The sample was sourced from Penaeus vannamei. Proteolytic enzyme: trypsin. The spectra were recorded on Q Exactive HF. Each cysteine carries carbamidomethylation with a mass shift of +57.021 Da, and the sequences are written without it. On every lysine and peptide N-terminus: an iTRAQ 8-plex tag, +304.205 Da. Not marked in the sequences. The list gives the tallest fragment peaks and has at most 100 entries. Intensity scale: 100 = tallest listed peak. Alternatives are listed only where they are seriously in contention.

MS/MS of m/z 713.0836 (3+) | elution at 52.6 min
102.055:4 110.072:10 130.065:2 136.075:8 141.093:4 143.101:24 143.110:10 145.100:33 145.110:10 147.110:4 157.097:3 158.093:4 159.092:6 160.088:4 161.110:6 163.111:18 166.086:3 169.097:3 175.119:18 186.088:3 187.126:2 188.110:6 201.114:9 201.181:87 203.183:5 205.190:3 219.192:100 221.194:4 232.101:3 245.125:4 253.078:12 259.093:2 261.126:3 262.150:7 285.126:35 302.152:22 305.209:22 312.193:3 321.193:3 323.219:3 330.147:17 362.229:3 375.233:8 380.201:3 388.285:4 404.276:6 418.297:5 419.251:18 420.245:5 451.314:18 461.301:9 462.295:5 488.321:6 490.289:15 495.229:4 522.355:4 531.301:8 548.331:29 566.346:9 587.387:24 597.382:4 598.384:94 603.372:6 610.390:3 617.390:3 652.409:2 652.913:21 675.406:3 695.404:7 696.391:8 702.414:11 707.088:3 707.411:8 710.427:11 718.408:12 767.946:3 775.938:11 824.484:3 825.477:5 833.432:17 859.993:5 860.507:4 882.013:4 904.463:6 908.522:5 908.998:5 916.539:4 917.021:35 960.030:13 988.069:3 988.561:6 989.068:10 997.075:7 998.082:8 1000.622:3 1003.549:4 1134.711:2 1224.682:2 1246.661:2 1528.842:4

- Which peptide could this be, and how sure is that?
  #1 NALDDAVKDVLLSR	99%

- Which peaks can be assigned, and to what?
  158.093,y1-NH3
175.119,y1
245.125,y2-NH3
262.150,y2
375.233,y3
419.251,b1
462.295,a2
488.321,y4
490.289,b2
587.387,y5
603.372,b3
617.390,y8++
652.913,y9++
702.414,y6
707.088,prec-H2O+++
707.411,prec-NH3+++
710.427,y10++
718.408,b4
767.946,y11++
775.938,b9++
824.484,y12++
825.477,b10++
833.432,b5
859.993,y13++
882.013,b11++
904.463,b6
1003.549,b7
1134.711,y7

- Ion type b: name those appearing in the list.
  b1, b2, b3, b4, b5, b6, b7, b9, b10 and b11.

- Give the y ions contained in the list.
  y1, y2, y3, y4, y5, y6, y7, y8, y9, y10, y11, y12 and y13.

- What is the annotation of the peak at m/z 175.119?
  The peak at m/z 175.119 is assigned to y1, which represents the last residue (R), charge 1+.

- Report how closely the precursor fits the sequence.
  Calculation gives m/z 713.0861, hence an error of -3.5 ppm.